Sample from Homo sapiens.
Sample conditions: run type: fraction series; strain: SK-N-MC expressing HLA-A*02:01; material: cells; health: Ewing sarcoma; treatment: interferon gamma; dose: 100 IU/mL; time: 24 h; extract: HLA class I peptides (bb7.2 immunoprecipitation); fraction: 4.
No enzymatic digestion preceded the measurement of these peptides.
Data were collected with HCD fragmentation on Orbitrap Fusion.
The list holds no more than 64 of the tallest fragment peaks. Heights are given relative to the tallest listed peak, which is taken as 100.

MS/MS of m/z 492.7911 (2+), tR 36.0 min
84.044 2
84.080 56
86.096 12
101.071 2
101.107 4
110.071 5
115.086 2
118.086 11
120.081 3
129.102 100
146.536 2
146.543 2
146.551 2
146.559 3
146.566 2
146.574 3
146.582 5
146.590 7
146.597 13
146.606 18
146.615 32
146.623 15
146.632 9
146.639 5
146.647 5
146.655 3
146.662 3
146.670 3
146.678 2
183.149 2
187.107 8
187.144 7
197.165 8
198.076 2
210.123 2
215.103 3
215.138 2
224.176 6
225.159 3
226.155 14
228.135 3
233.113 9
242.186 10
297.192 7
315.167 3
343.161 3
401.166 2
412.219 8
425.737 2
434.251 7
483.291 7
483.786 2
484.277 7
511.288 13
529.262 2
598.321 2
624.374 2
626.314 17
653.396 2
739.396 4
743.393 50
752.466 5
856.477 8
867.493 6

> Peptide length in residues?
Number of residues: 9.

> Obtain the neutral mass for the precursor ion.
With 1.00728 as the proton mass, (m/z − 1.00728) × 2 = 983.568 Da.

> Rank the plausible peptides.
KLPKADVDV
Probability: 0.99
Other contenders: none

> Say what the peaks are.
118.086 (y1), 233.113 (y2), 743.393 (y7), 856.477 (y8), 242.186 (b2), 653.396 (b6), 752.466 (b7), 867.493 (b8), 434.251 (b8++), 215.103 (y2-H2O), 224.176 (b2-H2O), 225.159 (b2-NH3), 425.737 (b8-NH3++), 101.107 (a1), 483.786 (precursor-H2O++), 484.277 (precursor-NH3++), 297.192 (internal PKA), 315.167 (internal KAD), 401.166 (internal ADVD), 412.219 (internal PKAD), 511.288 (internal PKADV), 626.314 (internal PKADVD), 84.080 (imm K-NH3), 86.096 (imm L/I)

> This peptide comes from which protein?
Neuroblast differentiation-associated protein AHNAK (AHNAK, Q09666), residues 1405 to 1413.